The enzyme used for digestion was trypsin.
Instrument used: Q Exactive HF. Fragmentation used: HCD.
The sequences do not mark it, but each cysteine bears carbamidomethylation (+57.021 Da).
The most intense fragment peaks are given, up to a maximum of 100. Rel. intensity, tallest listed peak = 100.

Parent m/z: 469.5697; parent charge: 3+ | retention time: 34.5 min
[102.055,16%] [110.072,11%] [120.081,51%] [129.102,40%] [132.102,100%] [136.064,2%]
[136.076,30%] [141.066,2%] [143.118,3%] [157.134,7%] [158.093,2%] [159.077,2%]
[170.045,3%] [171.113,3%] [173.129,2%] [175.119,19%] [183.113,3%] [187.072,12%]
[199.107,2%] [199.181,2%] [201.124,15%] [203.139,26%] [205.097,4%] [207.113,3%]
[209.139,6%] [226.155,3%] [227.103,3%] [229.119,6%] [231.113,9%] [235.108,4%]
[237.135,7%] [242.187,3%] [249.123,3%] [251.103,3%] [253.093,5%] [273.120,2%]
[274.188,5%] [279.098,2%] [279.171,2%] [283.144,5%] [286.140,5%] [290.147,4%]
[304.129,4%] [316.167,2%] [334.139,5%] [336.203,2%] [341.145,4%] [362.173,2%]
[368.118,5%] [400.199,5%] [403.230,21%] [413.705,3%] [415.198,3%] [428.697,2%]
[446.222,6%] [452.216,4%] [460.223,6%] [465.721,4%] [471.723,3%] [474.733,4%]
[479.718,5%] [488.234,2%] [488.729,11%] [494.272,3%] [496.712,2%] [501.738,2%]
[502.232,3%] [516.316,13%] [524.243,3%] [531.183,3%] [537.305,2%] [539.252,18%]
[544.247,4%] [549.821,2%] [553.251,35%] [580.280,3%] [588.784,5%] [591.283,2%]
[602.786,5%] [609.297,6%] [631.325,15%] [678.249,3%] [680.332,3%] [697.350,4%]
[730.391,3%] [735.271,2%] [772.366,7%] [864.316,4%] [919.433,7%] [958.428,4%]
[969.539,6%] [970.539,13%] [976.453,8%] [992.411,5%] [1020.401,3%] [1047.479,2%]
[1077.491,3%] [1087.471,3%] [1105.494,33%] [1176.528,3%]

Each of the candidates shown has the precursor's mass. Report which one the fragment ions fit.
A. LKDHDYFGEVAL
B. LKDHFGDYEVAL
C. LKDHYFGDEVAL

A, LKDHDYFGEVAL.

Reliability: near certain, 98%
Peak labels: 102.055 (imm. E), 110.072 (imm. H), 120.081 (imm. F), 132.102 (y1), 136.076 (imm. Y), 143.118 (int VA-CO), 159.077 (int GE-CO), 171.113 (int VA), 187.072 (int GE), 201.124 (int EV-CO), 203.139 (y2), 205.097 (int FG), 229.119 (int EV), 242.187 (b2), 251.103 (int DY-CO), 253.093 (int DH), 279.098 (int DY), 286.140 (int GEV), 334.139 (int FGE), 368.118 (int DHD), 460.223 (b7(2+)), 488.729 (b8(2+)), 494.272 (b4), 531.183 (int DHDY), 544.247 (b9-H2O(2+)), 553.251 (b9(2+)), 591.283 (b5-H2O), 602.786 (b10(2+)), 609.297 (b5), 772.366 (b6), 919.433 (b7), 976.453 (b8), 1105.494 (b9)